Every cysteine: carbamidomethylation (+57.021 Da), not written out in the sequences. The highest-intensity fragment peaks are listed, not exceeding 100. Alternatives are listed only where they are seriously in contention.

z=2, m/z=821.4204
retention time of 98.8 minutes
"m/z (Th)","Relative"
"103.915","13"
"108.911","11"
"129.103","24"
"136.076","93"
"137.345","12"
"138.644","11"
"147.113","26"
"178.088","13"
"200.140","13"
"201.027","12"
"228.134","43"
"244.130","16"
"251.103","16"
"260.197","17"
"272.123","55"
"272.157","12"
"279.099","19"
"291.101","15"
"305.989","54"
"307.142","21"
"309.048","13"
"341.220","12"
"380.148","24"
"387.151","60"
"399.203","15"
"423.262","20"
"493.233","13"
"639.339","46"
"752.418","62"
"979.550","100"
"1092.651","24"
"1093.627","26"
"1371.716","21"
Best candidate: DGVDYINIITDYIK
Est. probability: 99%
Modified residues: none
Matched intensity: 73%
Bond coverage: 9 of 13
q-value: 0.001
Taxon: Clostridioides difficile
Precursor neutral mass: 1640.826 Da
What each peak is: 979.550 y_8 | 136.076 Imm-Y | 752.418 y_6 | 387.151 b_4 | 272.123 b_3 | 639.339 y_5 | 228.134 internal IN | 147.113 y_1 | 129.103 y_1-H2O | 1092.651 y_9 | 380.148 internal TDY | 423.262 y_3 | 279.099 internal DY | 260.197 y_2 | 251.103 internal DY-CO | 244.130 a_3 | 493.233 internal ITDY | 200.140 internal IN-CO | 341.220 internal INI

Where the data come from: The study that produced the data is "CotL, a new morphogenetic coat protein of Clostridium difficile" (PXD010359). Sample from Clostridioides difficile 630. Sample conditions: strain: 630; material: spores; extract: total spore proteins, urea 8 M. Digest: trypsin. Acquisition details: instrument Q Exactive HF, fragmentation HCD.